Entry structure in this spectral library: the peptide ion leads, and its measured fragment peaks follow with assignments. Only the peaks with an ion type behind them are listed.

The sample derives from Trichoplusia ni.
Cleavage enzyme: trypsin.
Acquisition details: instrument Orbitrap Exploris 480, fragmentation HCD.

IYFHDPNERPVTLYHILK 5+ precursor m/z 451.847
120.0807 (I=33) Imm-F
129.1025 (I=26) y1-H2O
130.0867 (I=24) y1-NH3
136.0756 (I=100) Imm-Y
147.1128 (I=27) y1
223.1550 (I=6) internal-HI-CO
249.1597 (I=10) a2
251.1501 (I=6) internal-HI
253.0928 (I=29) internal-HD
255.6738 (I=7) y4 2+
257.1401 (I=7) internal-FH-CO
260.1971 (I=13) y2
285.1351 (I=13) internal-FH
301.1295 (I=6) internal-YH
373.2811 (I=12) y3
400.1620 (I=7) internal-FHD
448.1991 (I=10) internal-YFH
510.3410 (I=12) y4
527.3018 (I=14) y13 3+
527.6378 (I=15) y13 3+ M+1
563.2256 (I=9) internal-YFHD
611.3307 (I=16) y15 3+
660.3528 (I=5) y16 3+
673.4071 (I=14) y5
735.3632 (I=13) b12 2+
735.8660 (I=13) b12 2+ M+1
741.9246 (I=8) y12 2+
790.4532 (I=12) y13 2+
907.4976 (I=6) y15-H2O 2+
Est. probability: 99%

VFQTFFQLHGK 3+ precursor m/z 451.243
120.0807 (I=100) Imm-F
129.1021 (I=4) y1-H2O
147.1127 (I=2) y1
186.1237 (I=2) y2-H2O
195.0870 (I=3) internal-HG
202.1186 (I=2) internal-QT-CO
204.1340 (I=11) y2
212.1028 (I=4) internal-QT-H2O
219.1489 (I=22) a2
221.1281 (I=10) internal-TF-CO
223.1553 (I=2) internal-LH-CO
230.1133 (I=2) internal-QT
247.1437 (I=4) b2
249.1232 (I=3) internal-TF
251.1497 (I=4) internal-LH
276.1338 (I=11) internal-FQ
323.1826 (I=2) y3-H2O
341.1928 (I=19) y3
359.1701 (I=3) internal-FQT-H2O
365.2050 (I=3) y6 2+
377.1819 (I=2) internal-FQT
379.2083 (I=1) internal-QLH
423.2025 (I=2) internal-FFQ
438.7419 (I=1) y7 2+
454.2764 (I=9) y4
524.2502 (I=1) internal-FQTF
526.2769 (I=3) internal-FQLH
544.2871 (I=6) y9-H2O 2+
565.3073 (I=5) y5-NH3
582.3357 (I=8) y5
729.4042 (I=16) y6
876.4731 (I=10) y7
977.5208 (I=11) y8
Est. probability: 99%